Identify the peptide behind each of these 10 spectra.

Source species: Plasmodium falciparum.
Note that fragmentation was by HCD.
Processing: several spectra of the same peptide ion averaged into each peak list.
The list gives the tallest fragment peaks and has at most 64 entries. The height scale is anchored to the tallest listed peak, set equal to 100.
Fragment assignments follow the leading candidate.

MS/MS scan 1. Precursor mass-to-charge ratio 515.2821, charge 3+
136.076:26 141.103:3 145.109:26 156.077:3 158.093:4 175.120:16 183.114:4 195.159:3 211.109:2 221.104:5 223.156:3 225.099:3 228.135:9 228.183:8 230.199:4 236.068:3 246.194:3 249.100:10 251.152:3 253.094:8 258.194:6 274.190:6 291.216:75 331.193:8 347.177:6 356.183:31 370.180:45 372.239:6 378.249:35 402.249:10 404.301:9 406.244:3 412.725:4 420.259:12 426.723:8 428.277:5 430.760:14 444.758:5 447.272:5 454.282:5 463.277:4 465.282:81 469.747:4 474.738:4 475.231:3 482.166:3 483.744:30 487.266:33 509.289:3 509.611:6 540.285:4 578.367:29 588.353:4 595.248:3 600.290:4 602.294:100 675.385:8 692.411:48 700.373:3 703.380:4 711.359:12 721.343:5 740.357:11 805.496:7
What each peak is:
291.216 → y1
378.249 → y2
465.282 → y3
578.367 → y4
692.411 → y5
805.496 → y6
258.194 → b1
372.239 → b2
487.266 → b3
602.294 → b4
370.180 → b5++
426.723 → b6++
483.744 → b7++
540.285 → b8++
274.190 → y1-NH3
447.272 → y3-H2O
675.385 → y5-NH3
721.343 → b5-H2O
474.738 → b7-H2O++
475.231 → b7-NH3++
230.199 → a1
509.611 → precursor-NH3+++
223.156 → HI-CO internal
225.099 → DH-CO internal
228.135 → IN internal
251.152 → HI internal
253.094 → DH internal
482.166 → NDDH internal
145.109 → tag ion
Call: (itraq4)-INDDHINISSK(itraq4)
Confidence: confident, 99%
Mods: an iTRAQ 4-plex tag on the N-terminus and an iTRAQ 4-plex tag on K11; Monoisotopic mass: 1542.8246 Da; Intensity explained: 70%

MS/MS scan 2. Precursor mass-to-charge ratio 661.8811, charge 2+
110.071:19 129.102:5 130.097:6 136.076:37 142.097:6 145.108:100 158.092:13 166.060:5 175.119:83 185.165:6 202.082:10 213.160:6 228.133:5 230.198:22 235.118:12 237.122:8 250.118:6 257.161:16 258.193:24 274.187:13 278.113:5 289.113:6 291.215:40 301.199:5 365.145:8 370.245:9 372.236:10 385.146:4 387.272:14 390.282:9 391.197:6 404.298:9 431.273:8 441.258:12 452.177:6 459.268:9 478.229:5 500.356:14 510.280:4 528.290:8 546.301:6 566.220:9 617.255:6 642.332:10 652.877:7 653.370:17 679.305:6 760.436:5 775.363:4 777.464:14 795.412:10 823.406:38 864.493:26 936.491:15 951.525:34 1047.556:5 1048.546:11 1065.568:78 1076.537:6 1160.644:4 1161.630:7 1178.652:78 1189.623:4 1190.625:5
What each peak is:
175.119 → y1
274.187 → y2
387.272 → y3
500.356 → y4
777.464 → y6
864.493 → y7
951.525 → y8
1065.568 → y9
258.193 → b1
372.236 → b2
459.268 → b3
546.301 → b4
823.406 → b6
936.491 → b7
158.092 → y1-NH3
257.161 → y2-NH3
370.245 → y3-NH3
760.436 → y6-NH3
1047.556 → y9-H2O
1048.546 → y9-NH3
441.258 → b3-H2O
528.290 → b4-H2O
642.332 → b5-H2O
230.198 → a1
431.273 → a3
795.412 → a6
652.877 → precursor-H2O++
653.370 → precursor-NH3++
185.165 → LV-CO internal
202.082 → NS internal
213.160 → LV internal
250.118 → NY-CO internal
278.113 → NY internal
289.113 → NSS internal
365.145 → SNY internal
391.197 → NYL internal
452.177 → SSNY internal
478.229 → SNYL internal
136.076 → Y immonium
145.108 → tag ion
Call: (itraq4)-LNSSNYLLVR
Confidence: confident, 99%
Mods: an iTRAQ 4-plex tag on the N-terminus; Monoisotopic mass: 1321.7476 Da; Intensity explained: 73%

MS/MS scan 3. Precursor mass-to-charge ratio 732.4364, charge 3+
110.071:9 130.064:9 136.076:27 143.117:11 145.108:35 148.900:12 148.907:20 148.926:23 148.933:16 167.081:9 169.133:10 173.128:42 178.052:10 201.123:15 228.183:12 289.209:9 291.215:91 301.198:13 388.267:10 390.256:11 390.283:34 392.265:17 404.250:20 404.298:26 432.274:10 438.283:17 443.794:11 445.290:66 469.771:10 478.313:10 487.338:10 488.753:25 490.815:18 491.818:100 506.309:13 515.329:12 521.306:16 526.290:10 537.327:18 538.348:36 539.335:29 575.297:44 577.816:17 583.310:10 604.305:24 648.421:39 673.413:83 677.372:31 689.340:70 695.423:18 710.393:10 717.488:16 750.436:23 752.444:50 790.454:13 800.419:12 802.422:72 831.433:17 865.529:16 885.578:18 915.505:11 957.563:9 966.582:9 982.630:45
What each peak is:
291.215 → y1
445.290 → y3
717.488 → y4
885.578 → y6
982.630 → y7
491.818 → y7++
575.297 → b4
689.340 → b5
802.422 → b6
915.505 → b7
432.274 → a3
538.348 → PPAK(itraq4) internal
145.108 → tag ion
Call: (itraq4)-MALDNLLANLPPAK(itraq4)PGK(itraq4)
Confidence: confident, 99%
Mods: an iTRAQ 4-plex tag on the N-terminus, an iTRAQ 4-plex tag on K14 and an iTRAQ 4-plex tag on K17; Monoisotopic mass: 2194.2873 Da; Intensity explained: 39%

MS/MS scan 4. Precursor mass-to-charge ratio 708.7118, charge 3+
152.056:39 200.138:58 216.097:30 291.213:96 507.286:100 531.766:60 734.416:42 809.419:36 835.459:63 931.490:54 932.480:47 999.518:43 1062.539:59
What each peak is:
291.213 → y1
507.286 → y3
734.416 → y5
835.459 → y6
1062.539 → b8
932.480 → y7-NH3
216.097 → NT internal
Call: (itraq4)-LITTM(ox)NNNINTNLSEK(itraq4)
Confidence: fairly confident, 90%
Mods: an iTRAQ 4-plex tag on the N-terminus, oxidation on M5 and an iTRAQ 4-plex tag on K16; Monoisotopic mass: 2123.1136 Da; Intensity explained: 60%

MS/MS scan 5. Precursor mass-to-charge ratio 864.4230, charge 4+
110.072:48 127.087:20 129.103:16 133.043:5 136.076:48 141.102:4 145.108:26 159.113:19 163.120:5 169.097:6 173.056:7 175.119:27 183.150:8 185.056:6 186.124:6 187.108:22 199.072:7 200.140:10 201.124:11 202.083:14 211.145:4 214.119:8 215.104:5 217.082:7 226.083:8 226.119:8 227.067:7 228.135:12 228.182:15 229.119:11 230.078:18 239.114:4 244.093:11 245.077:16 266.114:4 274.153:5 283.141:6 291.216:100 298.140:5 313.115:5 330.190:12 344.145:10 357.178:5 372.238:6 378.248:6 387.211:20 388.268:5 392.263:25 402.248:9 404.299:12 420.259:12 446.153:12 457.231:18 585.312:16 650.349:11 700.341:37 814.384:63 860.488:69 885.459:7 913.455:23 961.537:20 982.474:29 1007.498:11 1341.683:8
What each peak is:
291.216 → y1
392.263 → y2
650.349 → y4
860.488 → y6
961.537 → y7
1341.683 → y10
330.190 → b2
387.211 → b3
585.312 → b5
700.341 → b6
814.384 → b7
913.455 → b8
982.474 → b9-H2O
885.459 → a8
159.113 → VS-CO internal
169.097 → VS-H2O internal
183.150 → PL-CO internal
186.124 → NV-CO internal
187.108 → VS internal
199.072 → TD-H2O internal
200.140 → IN-CO internal
201.124 → VE-CO internal
202.083 → NS internal
211.145 → PL internal
214.119 → NV internal
215.104 → DV internal
217.082 → TD internal
226.083 → NE-H2O internal
227.067 → ED-H2O internal
228.135 → IN internal
229.119 → VE internal
230.078 → DN internal
239.114 → HT internal
244.093 → NE internal
245.077 → ED internal
283.141 → QGP internal
344.145 → VED internal
357.178 → INE internal
446.153 → NSED internal
110.072 → H immonium
145.108 → tag ion
Call: (itraq4)-GQGPTDNVSVEDVNSEDIINEHTPLEETK(itraq4)
Confidence: fairly confident, 90%
Mods: an iTRAQ 4-plex tag on the N-terminus and an iTRAQ 4-plex tag on K29; Monoisotopic mass: 3453.6627 Da; Intensity explained: 75%

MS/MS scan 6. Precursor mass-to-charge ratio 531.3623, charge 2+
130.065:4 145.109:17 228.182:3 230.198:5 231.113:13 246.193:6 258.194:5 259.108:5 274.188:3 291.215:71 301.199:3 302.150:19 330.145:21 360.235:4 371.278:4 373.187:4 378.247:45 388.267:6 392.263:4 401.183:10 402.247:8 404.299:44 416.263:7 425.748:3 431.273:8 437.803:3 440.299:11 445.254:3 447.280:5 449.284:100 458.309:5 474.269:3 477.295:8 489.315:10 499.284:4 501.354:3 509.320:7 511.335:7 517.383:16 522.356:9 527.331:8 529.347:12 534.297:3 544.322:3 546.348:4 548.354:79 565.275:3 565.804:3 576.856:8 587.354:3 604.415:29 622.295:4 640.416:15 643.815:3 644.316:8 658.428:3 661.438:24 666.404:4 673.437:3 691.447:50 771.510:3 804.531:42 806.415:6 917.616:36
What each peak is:
291.215 → y1
404.299 → y2
517.383 → y3
604.415 → y4
691.447 → y5
804.531 → y6
258.194 → b1
371.278 → b2
458.309 → b3
658.428 → b5
771.510 → b6
274.188 → y1-NH3
673.437 → y5-H2O
440.299 → b3-H2O
527.331 → b4-H2O
640.416 → b5-H2O
230.198 → a1
522.356 → precursor-H2O++
145.109 → tag ion
Call: (itraq4)-IISSLLK(itraq4)
Confidence: confident, 99%
Mods: an iTRAQ 4-plex tag on the N-terminus and an iTRAQ 4-plex tag on K7; Monoisotopic mass: 1060.7100 Da; Intensity explained: 39%

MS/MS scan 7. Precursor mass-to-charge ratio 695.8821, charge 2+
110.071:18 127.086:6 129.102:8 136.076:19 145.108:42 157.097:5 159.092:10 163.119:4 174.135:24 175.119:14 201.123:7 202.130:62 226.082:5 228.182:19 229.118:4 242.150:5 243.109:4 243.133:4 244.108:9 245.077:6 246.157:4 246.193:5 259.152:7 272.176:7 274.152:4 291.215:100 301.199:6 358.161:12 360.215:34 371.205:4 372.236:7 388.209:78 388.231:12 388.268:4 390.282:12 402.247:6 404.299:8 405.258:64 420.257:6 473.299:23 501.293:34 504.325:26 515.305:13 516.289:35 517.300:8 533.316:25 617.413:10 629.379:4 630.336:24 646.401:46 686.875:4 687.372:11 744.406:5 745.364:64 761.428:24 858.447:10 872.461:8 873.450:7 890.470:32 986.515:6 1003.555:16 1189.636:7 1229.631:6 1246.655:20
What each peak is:
291.215 → y1
405.258 → y2
533.316 → y3
646.401 → y4
761.428 → y5
890.470 → y6
1003.555 → y7
1189.636 → y8
202.130 → b1
388.209 → b2
501.293 → b3
630.336 → b4
745.364 → b5
858.447 → b6
986.515 → b7
388.231 → y2-NH3
515.305 → y3-H2O
516.289 → y3-NH3
629.379 → y4-NH3
744.406 → y5-NH3
872.461 → y6-H2O
873.450 → y6-NH3
174.135 → a1
360.215 → a2
473.299 → a3
686.875 → precursor-H2O++
687.372 → precursor-NH3++
201.123 → DI-CO internal
229.118 → DI internal
242.150 → IQ internal
243.109 → QN internal
243.133 → IE internal
245.077 → ED internal
358.161 → IED internal
159.092 → W immonium
145.108 → tag ion
517.300 → y3-NH3 isotope
Call: (itraq4)-GWIEDIQNK(itraq4)
Confidence: confident, 99%
Mods: an iTRAQ 4-plex tag on the N-terminus and an iTRAQ 4-plex tag on K9; Monoisotopic mass: 1389.7496 Da; Intensity explained: 78%

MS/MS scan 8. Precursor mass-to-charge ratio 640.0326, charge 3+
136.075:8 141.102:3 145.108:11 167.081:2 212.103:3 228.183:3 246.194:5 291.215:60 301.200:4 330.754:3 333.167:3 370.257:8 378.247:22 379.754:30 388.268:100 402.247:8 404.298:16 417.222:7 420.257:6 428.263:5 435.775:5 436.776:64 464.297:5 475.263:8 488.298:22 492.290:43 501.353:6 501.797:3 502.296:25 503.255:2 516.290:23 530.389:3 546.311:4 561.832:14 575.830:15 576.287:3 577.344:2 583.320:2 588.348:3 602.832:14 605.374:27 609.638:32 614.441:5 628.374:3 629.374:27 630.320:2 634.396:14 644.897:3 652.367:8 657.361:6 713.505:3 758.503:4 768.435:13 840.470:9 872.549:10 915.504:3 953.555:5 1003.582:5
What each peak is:
291.215 → y1
378.247 → y2
492.290 → y3
605.374 → y4
768.435 → y5
915.504 → y6
530.389 → b2
758.503 → b4
379.754 → b4++
872.549 → b5
436.776 → b5++
1003.582 → b6
502.296 → b6++
575.830 → b7++
657.361 → b8++
475.263 → y3-NH3
588.348 → y4-NH3
428.263 → b5-NH3++
136.075 → Y immonium
145.108 → tag ion
Call: (itraq4)-LK(itraq4)LDNMFYINSK(itraq4)
Confidence: confident, 99%
Mods: an iTRAQ 4-plex tag on the N-terminus, an iTRAQ 4-plex tag on K2 and an iTRAQ 4-plex tag on K12; Monoisotopic mass: 1917.0759 Da; Intensity explained: 49%

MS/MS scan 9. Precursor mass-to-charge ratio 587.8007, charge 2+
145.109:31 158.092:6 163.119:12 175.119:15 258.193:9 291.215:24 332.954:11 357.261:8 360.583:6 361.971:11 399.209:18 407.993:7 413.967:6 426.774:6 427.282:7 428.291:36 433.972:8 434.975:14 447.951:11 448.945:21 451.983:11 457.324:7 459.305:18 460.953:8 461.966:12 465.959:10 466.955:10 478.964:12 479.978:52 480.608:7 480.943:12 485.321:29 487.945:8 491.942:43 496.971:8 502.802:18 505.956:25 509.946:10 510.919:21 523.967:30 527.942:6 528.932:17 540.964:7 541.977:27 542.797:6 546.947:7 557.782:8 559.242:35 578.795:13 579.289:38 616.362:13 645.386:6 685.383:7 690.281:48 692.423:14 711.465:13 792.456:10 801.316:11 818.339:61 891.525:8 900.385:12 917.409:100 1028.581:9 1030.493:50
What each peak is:
175.119 → y1
399.209 → y3
559.242 → y4
690.281 → y5
818.339 → y6
917.409 → y7
258.193 → b1
357.261 → b2
485.321 → b3
616.362 → b4
158.092 → y1-NH3
801.316 → y6-NH3
900.385 → y7-NH3
457.324 → a3
578.795 → precursor-H2O++
579.289 → precursor-NH3++
145.109 → tag ion
Call: (itraq4)-IVQMC(cam)HSR
Confidence: confident, 99%
Mods: an iTRAQ 4-plex tag on the N-terminus and carbamidomethylation on C5; Monoisotopic mass: 1173.5869 Da; Intensity explained: 40%

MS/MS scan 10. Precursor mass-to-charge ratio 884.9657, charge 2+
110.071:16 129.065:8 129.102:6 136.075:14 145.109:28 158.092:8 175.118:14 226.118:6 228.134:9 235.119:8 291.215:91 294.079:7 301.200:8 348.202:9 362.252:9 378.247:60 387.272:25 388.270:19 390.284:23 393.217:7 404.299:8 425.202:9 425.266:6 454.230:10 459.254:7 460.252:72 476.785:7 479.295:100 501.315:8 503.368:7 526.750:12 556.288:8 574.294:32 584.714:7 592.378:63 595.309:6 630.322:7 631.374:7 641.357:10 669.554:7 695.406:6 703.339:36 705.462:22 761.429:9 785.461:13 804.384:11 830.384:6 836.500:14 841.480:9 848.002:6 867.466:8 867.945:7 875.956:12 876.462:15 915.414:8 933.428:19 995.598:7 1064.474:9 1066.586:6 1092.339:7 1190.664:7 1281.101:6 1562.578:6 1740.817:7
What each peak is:
291.215 → y1
378.247 → y2
479.295 → y3
592.378 → y4
705.462 → y5
836.500 → y6
1066.586 → y8
460.252 → b3
574.294 → b4
703.339 → b5
804.384 → b6
933.428 → b7
1064.474 → b8
556.288 → b4-H2O
915.414 → b7-H2O
875.956 → precursor-H2O++
145.109 → tag ion
876.462 → precursor-H2O++ isotope
Call: (itraq4)-LSDNETEMLITSK(itraq4)
Confidence: confident, 99%
Mods: an iTRAQ 4-plex tag on the N-terminus and an iTRAQ 4-plex tag on K13; Monoisotopic mass: 1767.9168 Da; Intensity explained: 59%; Protein: Reticulocyte-binding protein homolog 2a (RH2a, Q8IDX6); Protein positions: 3012-3024